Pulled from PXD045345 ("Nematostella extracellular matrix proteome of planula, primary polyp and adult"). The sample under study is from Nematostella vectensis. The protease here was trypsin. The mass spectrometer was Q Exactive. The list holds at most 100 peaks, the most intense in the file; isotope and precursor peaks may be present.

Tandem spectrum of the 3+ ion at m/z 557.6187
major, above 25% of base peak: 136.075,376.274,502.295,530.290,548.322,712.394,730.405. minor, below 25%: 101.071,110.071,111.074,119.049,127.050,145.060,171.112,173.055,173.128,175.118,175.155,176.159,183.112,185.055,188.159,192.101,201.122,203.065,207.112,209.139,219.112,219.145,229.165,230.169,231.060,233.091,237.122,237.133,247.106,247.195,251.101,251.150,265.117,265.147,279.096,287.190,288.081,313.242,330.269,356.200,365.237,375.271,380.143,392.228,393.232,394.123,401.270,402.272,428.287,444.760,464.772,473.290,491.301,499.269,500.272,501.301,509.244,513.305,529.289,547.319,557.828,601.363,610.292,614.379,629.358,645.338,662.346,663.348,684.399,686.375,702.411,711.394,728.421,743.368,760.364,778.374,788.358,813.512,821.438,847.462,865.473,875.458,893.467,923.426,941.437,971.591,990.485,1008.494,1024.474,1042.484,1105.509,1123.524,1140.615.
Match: (tmt)-YHVTYDDGDK(tmt)
Confidence: 0.99
Calculated mass: 1669.8353 Da | Precursor mass error: -0.6 ppm | Matched intensity: 84% | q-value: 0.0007 | Order taken from the database: none
Peak annotations: 110.07 = immonium H, 111.07 = immonium H isotope, 136.08 = immonium Y, 145.06 = internal DG-CO, 173.06 = internal DG, 173.13 = internal VT-CO, 183.11 = internal VT-H2O, 201.12 = internal VT, 203.07 = internal DD-CO, 209.14 = internal HV-CO, 230.17 = intact tag, 231.06 = internal DD, 237.12 = internal TY-CO, 237.13 = internal HV, 247.11 = internal TY-H2O, 251.10 = internal YD-CO, 265.12 = internal TY, 279.10 = internal YD, 288.08 = internal DDG, 365.24 = a1, 376.27 = y1, 380.14 = internal TYD, 393.23 = b1, 394.12 = internal YDD, 473.29 = y2-H2O, 491.30 = y2, 502.30 = a2, 530.29 = b2, 548.32 = y3, 601.36 = a3, 629.36 = b3, 645.34 = y4-H2O, 663.35 = y4, 702.41 = a4, 712.39 = b4-H2O, 730.41 = b4, 760.36 = y5-H2O, 778.37 = y5, 865.47 = a5, 875.46 = b5-H2O, 893.47 = b5, 923.43 = y6-H2O, 941.44 = y6, 990.49 = b6-H2O, 1008.49 = b6, 1024.47 = y7-H2O, 1042.48 = y7, 1105.51 = b7-H2O, 1123.52 = b7